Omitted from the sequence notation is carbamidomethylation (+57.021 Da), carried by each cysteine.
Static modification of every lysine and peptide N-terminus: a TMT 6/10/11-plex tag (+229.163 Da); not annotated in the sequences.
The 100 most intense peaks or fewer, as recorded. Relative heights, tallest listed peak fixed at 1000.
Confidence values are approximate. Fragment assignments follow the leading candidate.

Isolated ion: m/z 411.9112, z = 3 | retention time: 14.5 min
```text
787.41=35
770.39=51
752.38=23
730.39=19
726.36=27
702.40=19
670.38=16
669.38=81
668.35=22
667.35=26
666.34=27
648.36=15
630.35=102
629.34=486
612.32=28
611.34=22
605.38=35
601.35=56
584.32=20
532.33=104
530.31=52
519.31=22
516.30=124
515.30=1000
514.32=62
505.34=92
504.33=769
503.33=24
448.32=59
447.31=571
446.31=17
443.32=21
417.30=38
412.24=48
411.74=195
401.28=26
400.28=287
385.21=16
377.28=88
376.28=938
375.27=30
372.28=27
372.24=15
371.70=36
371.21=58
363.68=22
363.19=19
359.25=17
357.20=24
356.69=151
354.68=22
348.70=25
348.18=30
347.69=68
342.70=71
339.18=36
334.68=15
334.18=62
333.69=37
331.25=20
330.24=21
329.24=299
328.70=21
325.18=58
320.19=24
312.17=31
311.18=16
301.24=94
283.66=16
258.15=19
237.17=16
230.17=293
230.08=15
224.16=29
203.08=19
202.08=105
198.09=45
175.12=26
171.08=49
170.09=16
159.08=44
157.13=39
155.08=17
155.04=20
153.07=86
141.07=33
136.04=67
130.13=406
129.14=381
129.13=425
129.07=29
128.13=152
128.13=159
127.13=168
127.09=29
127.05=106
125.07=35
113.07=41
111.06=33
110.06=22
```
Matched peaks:
- y1, 376.28
- y2, 447.31
- y2 2+, 224.16
- y3, 504.33
- y4, 605.38
- b1, 329.24
- b2, 400.28
- b3, 515.30
- b4, 629.34
- b5, 730.39
- b6, 787.41
- y1-NH3, 359.25
- y5-NH3, 702.40
- b4-H2O, 611.34
- b4-NH3, 612.32
- b6-NH3, 770.39
- a1, 301.24
- a2, 372.28
- a4, 601.35
- internal-GA, 129.07
- internal-TG-H2O, 141.07
- internal-TG, 159.08
- internal-DN, 230.08
- whole tag, 230.17
- reporter, 127.13
- reporter, 128.13
- reporter, 128.13
- reporter, 129.13
- reporter, 129.14
- reporter, 130.13
- b1 13C, 330.24
- y1 13C, 377.28
- b2 13C, 401.28
- y2 13C, 448.32
- y3 13C, 505.34
- b3 13C, 516.30
- b4 13C, 630.35
Candidate sequences:
#1 VADNTGAK - 99%
Modifications: only the fixed ones; Error: -1.0 ppm; Backbone bonds with an ion: 7 of 7; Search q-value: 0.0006; Neutral mass: 1232.712 Da; Residues whose order the peaks leave open: none

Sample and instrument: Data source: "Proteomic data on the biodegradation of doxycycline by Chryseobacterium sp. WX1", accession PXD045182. The biological source of the sample is Chryseobacterium sp. P567. Conditions of this sample: strain: WX1; material: cells; time: 24 h; medium: doxycycline degradation medium. The protein sample was treated with trypsin for digestion. Spectra were recorded on Orbitrap Exploris 480 using HCD fragmentation.